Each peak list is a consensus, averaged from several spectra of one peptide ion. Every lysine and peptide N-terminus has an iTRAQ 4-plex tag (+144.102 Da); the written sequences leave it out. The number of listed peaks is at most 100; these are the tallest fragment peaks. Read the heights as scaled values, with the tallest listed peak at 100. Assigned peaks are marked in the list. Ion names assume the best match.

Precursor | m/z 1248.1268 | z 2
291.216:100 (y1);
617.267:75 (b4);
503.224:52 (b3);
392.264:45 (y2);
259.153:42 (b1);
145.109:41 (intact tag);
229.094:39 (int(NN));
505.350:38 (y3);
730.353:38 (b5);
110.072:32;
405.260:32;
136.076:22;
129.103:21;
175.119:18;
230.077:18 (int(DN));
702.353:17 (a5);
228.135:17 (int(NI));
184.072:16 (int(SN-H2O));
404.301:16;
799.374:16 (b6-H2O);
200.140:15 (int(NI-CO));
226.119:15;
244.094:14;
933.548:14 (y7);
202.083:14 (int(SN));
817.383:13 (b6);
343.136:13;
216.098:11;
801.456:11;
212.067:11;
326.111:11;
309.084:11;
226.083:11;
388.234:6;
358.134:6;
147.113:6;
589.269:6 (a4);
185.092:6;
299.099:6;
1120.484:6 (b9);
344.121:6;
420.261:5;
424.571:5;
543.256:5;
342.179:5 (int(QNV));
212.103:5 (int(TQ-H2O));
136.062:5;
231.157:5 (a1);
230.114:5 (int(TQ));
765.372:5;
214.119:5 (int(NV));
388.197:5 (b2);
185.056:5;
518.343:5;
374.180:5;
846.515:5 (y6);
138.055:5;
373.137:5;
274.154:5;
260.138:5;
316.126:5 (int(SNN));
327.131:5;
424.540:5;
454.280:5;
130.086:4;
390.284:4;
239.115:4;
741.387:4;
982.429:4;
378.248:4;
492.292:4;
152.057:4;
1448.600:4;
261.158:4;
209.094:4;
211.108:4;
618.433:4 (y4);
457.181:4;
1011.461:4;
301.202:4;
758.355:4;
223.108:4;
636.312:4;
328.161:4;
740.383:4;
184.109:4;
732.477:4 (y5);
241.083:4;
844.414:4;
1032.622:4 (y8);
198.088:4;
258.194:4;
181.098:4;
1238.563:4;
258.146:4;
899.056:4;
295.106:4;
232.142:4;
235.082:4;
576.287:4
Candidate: NEDNISTSDTQNVSNNIITK [99%]
PTMs: only the fixed ones
Molecular formula: C96[13C]6H171N29[15N]2O41
Calculated mass: 2494.2391 Da
Explained intensity: 58%
Backbone bonds with an ion: 15 of 19
Order not fixed by the main ion series: T7-D9, T10-N12

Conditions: In terms of species, the sample is from Plasmodium falciparum. Tandem mass spectra were obtained by HCD.